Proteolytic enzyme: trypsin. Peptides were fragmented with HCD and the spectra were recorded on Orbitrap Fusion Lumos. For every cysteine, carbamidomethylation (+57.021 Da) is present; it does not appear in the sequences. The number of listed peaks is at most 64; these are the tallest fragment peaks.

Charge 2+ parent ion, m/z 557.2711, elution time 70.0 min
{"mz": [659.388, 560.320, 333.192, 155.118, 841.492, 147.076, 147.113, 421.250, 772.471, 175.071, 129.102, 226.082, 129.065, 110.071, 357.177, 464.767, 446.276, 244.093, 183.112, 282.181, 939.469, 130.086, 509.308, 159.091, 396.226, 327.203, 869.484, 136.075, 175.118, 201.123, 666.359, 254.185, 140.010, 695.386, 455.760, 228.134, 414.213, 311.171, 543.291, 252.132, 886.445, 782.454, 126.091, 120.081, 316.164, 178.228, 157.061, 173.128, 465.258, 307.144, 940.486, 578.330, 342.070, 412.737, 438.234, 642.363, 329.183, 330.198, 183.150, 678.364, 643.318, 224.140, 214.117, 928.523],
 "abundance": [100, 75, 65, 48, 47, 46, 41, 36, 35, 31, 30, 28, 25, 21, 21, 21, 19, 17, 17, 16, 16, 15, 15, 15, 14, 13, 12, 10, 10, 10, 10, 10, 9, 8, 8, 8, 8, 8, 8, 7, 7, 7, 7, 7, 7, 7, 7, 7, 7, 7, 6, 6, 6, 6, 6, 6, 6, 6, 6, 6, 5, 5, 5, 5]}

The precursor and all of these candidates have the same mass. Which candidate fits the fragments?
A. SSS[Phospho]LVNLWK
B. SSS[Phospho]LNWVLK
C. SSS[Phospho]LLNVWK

A, peptide SSS[Phospho]LVNLWK. Matched b and y ion counts: 10 for A, 7 for B and 8 for C.

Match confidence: confident, 99%
What each peak is: y1 (147.11); y2 (333.19); y3 (446.28); y4 (560.32); y5 (659.39); y5^2 (330.20); y6 (772.47); y7 (939.47); b2 (175.07); b3 (342.07); y1-18 (129.10); y1-17 (130.09); y2-17 (316.16); y4-17 (543.29); y5-17 (642.36); y7-98 (841.49); y7-98^2 (421.25); y8-98 (928.52); y8-98^2 (464.77); b2-18 (157.06); b3-98 (244.09); b4-98 (357.18); a2 (147.08); internal-VN (214.12); internal-NL (228.13); internal-LVN (327.20); internal-NLW (414.21); Imm-W (159.09)